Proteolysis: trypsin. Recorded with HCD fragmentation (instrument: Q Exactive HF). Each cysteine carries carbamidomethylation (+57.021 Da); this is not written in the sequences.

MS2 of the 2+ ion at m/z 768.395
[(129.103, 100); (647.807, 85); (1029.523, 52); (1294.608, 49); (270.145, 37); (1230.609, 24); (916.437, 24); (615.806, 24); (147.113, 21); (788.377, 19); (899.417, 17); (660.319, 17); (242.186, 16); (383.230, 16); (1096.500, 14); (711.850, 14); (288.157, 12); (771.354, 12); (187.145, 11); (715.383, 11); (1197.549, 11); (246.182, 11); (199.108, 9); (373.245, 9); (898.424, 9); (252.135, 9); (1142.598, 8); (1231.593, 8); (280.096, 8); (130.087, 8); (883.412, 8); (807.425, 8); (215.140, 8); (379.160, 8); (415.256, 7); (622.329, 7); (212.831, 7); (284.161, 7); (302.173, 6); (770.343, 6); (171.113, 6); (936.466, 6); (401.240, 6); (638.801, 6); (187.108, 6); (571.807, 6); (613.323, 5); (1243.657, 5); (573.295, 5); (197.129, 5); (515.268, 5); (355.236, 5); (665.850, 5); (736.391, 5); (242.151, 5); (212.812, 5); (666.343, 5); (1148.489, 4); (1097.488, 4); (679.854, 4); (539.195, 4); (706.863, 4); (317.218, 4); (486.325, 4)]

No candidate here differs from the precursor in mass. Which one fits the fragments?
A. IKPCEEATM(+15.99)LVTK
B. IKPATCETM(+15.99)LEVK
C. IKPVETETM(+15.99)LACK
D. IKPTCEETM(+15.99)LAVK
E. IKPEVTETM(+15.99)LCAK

Selected: D, IKPTCEETM(+15.99)LAVK. The number of matched b and y ions is 6 for A, 8 for B, 6 for C, 11 for D and 6 for E.

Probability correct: 0.99
Peak assignments:
- y1-H2O+, 129.103
- y1-NH3+, 130.087
- y1+, 147.113
- b2+, 242.186
- y2+, 246.182
- y3+, 317.218
- y11-CH4SO++, 615.806
- y11-H2O++, 638.801
- y11++, 647.807
- y12-CH4SO++, 679.854
- y12++, 711.850
- prec-CH4SO++, 736.391
- y7+, 807.425
- y8+, 936.466
- y9+, 1096.500
- y10+, 1197.549
- y11-CH4SO+, 1230.609
- y11+, 1294.608